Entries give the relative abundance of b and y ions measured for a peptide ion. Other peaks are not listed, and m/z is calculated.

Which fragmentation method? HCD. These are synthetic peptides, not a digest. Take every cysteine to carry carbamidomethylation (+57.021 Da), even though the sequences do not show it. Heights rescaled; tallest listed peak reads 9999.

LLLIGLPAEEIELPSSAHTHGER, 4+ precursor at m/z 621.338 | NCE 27
- 175.119 [100] y1
- 227.175 [2400] b2
- 340.259 [1500] b3
- 360.172 [800] y10+++
- 361.183 [200] y3
- 397.867 [300] y11+++
- 447.712 [200] y8++
- 453.344 [400] b4
- 478.576 [200] y13+++
- 491.228 [400] y9++
- 498.242 [200] y4
- 510.365 [1100] b5
- 539.755 [9999] y10++
- 596.297 [2700] y11++
- 599.290 [300] y5
- 620.634 [4499] y17+++
- 623.449 [1300] b6
- 658.329 [300] y18+++
- 660.818 [3798] y12++
- 715.031 [200] y20+++
- 717.360 [1400] y13++
- 736.349 [200] y6
- 781.882 [700] y14++
- 791.539 [200] b8
- 846.403 [500] y15++
- 881.921 [300] y16++
- 920.582 [200] b9
- 930.448 [1400] y17++
- 1015.500 [300] y19++
- 1049.624 [700] b10
- 1078.502 [400] y10
- 1291.751 [200] b12

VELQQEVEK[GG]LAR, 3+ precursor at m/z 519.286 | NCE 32
- 175.119 [2300] y1
- 229.118 [9999] b2
- 246.156 [3401] y2
- 301.193 [500] y4++
- 342.202 [1100] b3
- 359.240 [4499] y3
- 365.714 [500] y5++
- 415.248 [1100] y6++
- 470.261 [800] b4
- 479.769 [200] y7++
- 543.799 [1200] y8++
- 598.320 [1100] b5
- 599.309 [7099] b9++
- 601.378 [5097] y4
- 607.828 [1600] y9++
- 655.851 [700] b10++
- 664.370 [2900] y10++
- 691.370 [100] b11++
- 727.362 [1500] b6
- 728.891 [1000] y11++
- 730.421 [9999] y5
- 826.430 [100] b7
- 829.489 [6201] y6
- 958.532 [5497] y7
- 1086.590 [8100] y8
- 1197.611 [500] b9
- 1214.649 [500] y9

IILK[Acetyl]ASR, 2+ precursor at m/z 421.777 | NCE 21
- 227.175 [3501] b2
- 262.151 [300] y2
- 308.692 [2600] y5++
- 333.188 [1000] y3
- 340.259 [300] b3
- 365.235 [800] y6++
- 503.294 [1800] y4
- 510.365 [200] b4
- 616.378 [9999] y5
- 729.462 [1200] y6

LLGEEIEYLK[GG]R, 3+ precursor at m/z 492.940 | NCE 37
- 175.119 [3798] y1
- 227.175 [1700] b2
- 413.239 [700] b4
- 417.257 [3999] y2
- 530.341 [5400] y3
- 542.282 [800] b5
- 693.404 [8700] y4
- 822.447 [9999] y5
- 935.531 [2800] y6
- 1064.573 [1800] y7
- 1250.638 [600] y9

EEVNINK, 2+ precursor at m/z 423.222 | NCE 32
- 147.113 [2300] y1
- 259.092 [1500] b2
- 261.156 [9999] y2
- 294.179 [500] y5++
- 374.240 [3701] y3
- 488.283 [8700] y4
- 587.351 [5400] y5
- 716.394 [500] y6

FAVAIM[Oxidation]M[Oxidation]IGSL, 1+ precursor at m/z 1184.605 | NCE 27
- 219.113 [900] b2
- 318.181 [1200] b3
- 389.218 [4499] b4
- 502.302 [2600] b5
- 536.275 [4499] y5
- 649.338 [4899] b6
- 683.310 [9999] y6
- 796.373 [8300] b7
- 909.457 [3798] b8
- 966.479 [1300] b9

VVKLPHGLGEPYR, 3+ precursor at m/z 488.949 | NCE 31
- 175.119 [1100] y1
- 199.144 [1999] b2
- 218.121 [300] y3++
- 337.721 [500] b6++
- 366.232 [500] b7++
- 435.235 [2700] y3
- 440.323 [500] b4
- 464.735 [5097] y8++
- 513.262 [9999] y9++
- 515.806 [100] b10++
- 564.278 [300] y4
- 569.804 [2600] y10++
- 621.299 [3401] y5
- 633.851 [8598] y11++
- 683.385 [2800] y12++
- 734.383 [1300] y6
- 791.405 [5800] y7
- 928.464 [1100] y8
- 1025.516 [3899] y9
- 1138.600 [300] y10

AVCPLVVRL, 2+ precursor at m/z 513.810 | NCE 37
- 132.102 [300] y1
- 171.113 [1400] b2
- 288.203 [500] y2
- 331.143 [600] b3
- 348.742 [1100] y6++
- 387.271 [1400] y3
- 428.757 [400] y7++
- 486.340 [2800] y4
- 599.424 [2500] y5
- 696.477 [9999] y6
- 856.507 [3000] y7

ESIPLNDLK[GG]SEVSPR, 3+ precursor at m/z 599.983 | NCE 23
- 217.082 [500] b2
- 272.172 [200] y2
- 330.166 [300] b3
- 337.677 [100] y6++
- 359.204 [500] y3
- 458.272 [800] y4
- 458.746 [500] y7++
- 515.288 [300] y8++
- 572.801 [200] y9++
- 587.315 [300] y5
- 629.823 [500] y10++
- 674.347 [1400] y6
- 686.365 [400] y11++
- 734.891 [9999] y12++
- 791.433 [600] y13++
- 882.457 [100] b8
- 916.485 [100] y7

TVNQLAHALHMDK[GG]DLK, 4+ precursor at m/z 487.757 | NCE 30
- 147.113 [3999] y1
- 201.123 [6401] b2
- 260.197 [9999] y2
- 315.166 [300] b3
- 375.224 [500] y3
- 406.213 [1999] b11+++
- 432.218 [500] y6++
- 441.228 [1000] y10+++
- 443.225 [1300] b4
- 500.748 [1899] y7++
- 502.601 [700] y12+++
- 525.268 [400] b13+++
- 545.287 [1100] y13+++
- 557.290 [1200] y8++
- 563.611 [1000] b14+++
- 583.302 [8100] y14+++
- 592.808 [1600] y9++
- 616.325 [2199] y15+++
- 617.362 [2199] y4
- 661.338 [5097] y10++
- 696.856 [8300] y11++
- 732.389 [3000] y5
- 753.398 [9999] y12++
- 817.428 [1200] y13++
- 863.429 [2199] y6
- 874.449 [800] y14++
- 1000.488 [1700] y7
- 1113.572 [700] y8
- 1184.609 [1200] y9